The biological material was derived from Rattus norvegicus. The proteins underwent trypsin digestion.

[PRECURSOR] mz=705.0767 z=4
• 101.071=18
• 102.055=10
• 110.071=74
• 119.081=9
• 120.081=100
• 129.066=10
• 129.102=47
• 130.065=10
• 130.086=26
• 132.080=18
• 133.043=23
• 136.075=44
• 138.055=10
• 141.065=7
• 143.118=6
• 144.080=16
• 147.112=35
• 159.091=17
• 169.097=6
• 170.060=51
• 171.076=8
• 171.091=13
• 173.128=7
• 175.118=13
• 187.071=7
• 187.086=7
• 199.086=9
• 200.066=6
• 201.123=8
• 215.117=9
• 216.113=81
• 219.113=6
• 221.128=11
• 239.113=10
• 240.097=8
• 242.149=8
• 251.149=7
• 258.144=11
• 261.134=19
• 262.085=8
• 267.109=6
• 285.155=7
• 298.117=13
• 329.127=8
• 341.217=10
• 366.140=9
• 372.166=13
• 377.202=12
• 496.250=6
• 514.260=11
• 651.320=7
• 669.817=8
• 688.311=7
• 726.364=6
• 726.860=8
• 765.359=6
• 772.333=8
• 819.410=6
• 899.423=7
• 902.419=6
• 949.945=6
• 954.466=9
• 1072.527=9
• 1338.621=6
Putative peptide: [Carbamidomethyl]-WQQGNTFTC[Carbamidomethyl]SVLHEGLHNHHTEK
Estimated confidence: uncertain
Peak assignments:
ion	m/z
y1	147.11
y3	377.20
y4	514.26
y5	651.32
y6	765.36
y7	902.42
y9	1072.53
y11	1338.62
y11^2	669.82
y12^2	726.36
y14^2	819.41
y15^2	899.42
y16^2	949.95
b2	372.17
b6	772.33
y1-H2O	129.10
y1-NH3	130.09
y2-H2O	258.14
y4-H2O	496.25
a1	216.11
internal-EG	187.07
internal-HT	239.11
internal-LH	251.15
internal-TC[Carbamidomethyl]	262.09
internal-HE	267.11
imm Q	101.07
imm E	102.06
imm H	110.07
imm F	120.08
imm C(cam)	133.04
imm W	159.09
y12^2 iso1	726.86